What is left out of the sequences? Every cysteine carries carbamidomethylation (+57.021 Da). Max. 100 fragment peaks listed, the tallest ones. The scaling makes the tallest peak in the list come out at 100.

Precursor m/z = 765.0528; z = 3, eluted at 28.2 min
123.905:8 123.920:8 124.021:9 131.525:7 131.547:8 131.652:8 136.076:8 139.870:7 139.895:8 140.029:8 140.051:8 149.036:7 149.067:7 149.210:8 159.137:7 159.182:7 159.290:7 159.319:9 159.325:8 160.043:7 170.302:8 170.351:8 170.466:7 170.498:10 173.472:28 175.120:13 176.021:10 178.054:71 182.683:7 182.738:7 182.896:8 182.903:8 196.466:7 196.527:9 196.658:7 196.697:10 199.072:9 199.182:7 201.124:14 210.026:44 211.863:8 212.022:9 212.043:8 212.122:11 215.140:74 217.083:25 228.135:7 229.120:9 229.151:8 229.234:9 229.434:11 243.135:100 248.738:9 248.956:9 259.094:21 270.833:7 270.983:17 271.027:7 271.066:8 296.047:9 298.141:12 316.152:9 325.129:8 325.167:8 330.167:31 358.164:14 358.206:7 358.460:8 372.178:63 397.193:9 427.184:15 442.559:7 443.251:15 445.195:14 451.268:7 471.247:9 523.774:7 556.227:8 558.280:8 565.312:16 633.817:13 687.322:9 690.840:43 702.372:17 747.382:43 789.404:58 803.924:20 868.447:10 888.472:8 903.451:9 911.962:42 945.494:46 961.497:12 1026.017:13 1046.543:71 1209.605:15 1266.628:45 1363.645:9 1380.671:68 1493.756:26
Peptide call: IEEVSEIINGYTGVSHNYLR
Certainty: 99%
Modifications: none
Chemical formula: C101H157N27O34
Calculated mass: 2292.1386 Da
Error: -0.9 ppm
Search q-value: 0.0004
Protein: siroheme decarboxylase (nirD/nirG, Q1PXI2)
Observed mass: 2292.137 Da
Order taken from the database: I1-E2, Y18-L19
Annotation:
- b2, 243.135
- a2, 215.140
- y9, 1046.543
- y12, 1380.671
- b3, 372.178
- y6, 789.404
- y8, 945.494
- y11, 1266.628
- y12++, 690.840
- y13++, 747.382
- y16++, 911.962
- SEI internal, 330.167
- y13, 1493.756
- SE internal, 217.083
- EE internal, 259.094
- y14++, 803.924
- y5, 702.372
- y4, 565.312
- y10, 1209.605
- a4, 443.251
- EEVS internal, 445.195
- EEV internal, 358.164
- EV-CO internal, 201.124
- y1, 175.120
- y11++, 633.817
- y18++, 1026.017
- y17++, 961.497
- EVS-H2O internal, 298.141
- y15++, 868.447
- EV internal, 229.120
- EVS internal, 316.152
- b6, 687.322
- y12-NH3, 1363.645
- b4, 471.247
- SE-H2O internal, 199.072
- y16-NH3++, 903.451
- imm Y, 136.076
- y7, 888.472
- b5, 558.280
- y9++, 523.774
- y3, 451.268
- IN internal, 228.135

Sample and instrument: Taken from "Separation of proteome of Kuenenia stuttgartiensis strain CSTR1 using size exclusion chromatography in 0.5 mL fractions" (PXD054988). Organism of origin: Candidatus Kuenenia stuttgartensis. French press lysis, SEC (Superdex 200, 100 mM ammonium bicarbonate), GAPDH internal standard, DTT/IAA, trypsin digestion, C18 desalting, nano-LC-MS/MS on Orbitrap Fusion, 60 min gradient. Conditions of this sample: run type: fraction series; strain: CSTR1; material: cell extract; extract: size exclusion fraction F18 (0.5 mL); fraction: F18. The sample was digested using trypsin. These are HCD spectra acquired on Orbitrap Fusion.